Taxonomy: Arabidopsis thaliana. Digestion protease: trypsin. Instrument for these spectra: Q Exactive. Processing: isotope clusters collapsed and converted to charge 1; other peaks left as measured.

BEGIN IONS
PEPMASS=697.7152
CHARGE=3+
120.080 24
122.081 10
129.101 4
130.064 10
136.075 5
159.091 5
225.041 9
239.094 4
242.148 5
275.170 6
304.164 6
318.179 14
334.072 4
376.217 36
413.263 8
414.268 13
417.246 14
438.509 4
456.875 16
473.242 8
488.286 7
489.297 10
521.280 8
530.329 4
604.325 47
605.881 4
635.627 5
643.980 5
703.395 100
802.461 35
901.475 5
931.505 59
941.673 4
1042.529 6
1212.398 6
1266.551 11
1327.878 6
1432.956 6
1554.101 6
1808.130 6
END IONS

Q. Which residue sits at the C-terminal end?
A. It is lysine (K).

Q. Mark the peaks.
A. 275.170 y_2, 376.217 y_3, 489.297 y_4, 604.325 y_5, 703.395 y_6, 802.461 y_7, 931.505 y_8, 318.179 b_3, 417.246 b_4, 530.329 b_5, 129.101 y_1-H2O, 1042.529 y_9-NH3, 521.280 y_9-H2O^2+, 901.475 b_10-H2O, 242.148 int LQ, 304.164 int GFV, 120.080 Imm-F

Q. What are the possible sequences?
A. IGFVLASGSSLQEVVDITQK 99%

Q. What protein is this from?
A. Sucrose-phosphate synthase 4 (SPS4, F4JLK2), residues 813 to 832 (shared; other genes: 2).